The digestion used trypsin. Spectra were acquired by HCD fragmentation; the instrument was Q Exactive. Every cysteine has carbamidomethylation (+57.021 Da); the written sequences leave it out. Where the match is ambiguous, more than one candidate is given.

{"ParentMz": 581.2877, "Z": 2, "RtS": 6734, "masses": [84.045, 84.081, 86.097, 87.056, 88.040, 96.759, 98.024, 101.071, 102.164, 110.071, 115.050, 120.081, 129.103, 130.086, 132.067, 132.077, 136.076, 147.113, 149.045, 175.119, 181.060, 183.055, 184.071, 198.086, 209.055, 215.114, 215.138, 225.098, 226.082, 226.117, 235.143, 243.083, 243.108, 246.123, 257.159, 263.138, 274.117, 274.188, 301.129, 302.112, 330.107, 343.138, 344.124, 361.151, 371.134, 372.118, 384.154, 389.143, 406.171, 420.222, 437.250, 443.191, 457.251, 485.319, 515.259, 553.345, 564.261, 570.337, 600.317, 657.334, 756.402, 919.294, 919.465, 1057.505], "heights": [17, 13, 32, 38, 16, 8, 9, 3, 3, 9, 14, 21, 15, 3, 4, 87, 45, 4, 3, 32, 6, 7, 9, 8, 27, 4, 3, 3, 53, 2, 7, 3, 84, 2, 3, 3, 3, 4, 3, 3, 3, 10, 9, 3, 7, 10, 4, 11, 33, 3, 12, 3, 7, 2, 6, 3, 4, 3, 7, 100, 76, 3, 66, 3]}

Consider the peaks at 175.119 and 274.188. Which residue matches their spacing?
The spacing comes out at 99.069. That corresponds to valine (V), residue mass 99.068.

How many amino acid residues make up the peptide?
9 residues long.

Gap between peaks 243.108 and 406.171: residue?
Taking the difference yields 163.063, in agreement with tyrosine (Y), residue mass 163.063.

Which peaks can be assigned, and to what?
[(175.119, "y1"), (274.188, "y2"), (437.250, "y3"), (600.317, "y4"), (657.334, "y5"), (756.402, "y6"), (919.465, "y7"), (243.108, "b2"), (406.171, "b3"), (257.159, "y2-NH3"), (420.222, "y3-NH3"), (225.098, "b2-H2O"), (226.082, "b2-NH3"), (389.143, "b3-NH3"), (87.056, "a1"), (215.114, "a2"), (235.143, "int YV-CO"), (263.138, "int YV"), (384.154, "int GYY"), (84.045, "imm Q-NH3"), (101.071, "imm Q"), (136.076, "imm Y")]

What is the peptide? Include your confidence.
#1 NQYVGYYVR (confident)

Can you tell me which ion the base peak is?
The signal at m/z 657.334 corresponds to y5, namely the last 5 residues (GYYVR), charge 1+.

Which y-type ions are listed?
y1, y2, y3, y4, y5, y6 and y7.

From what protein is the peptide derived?
Alpha-actinin (TRIADDRAFT_37811, B3S0V2, Trichoplax adhaerens), residues 639 to 647.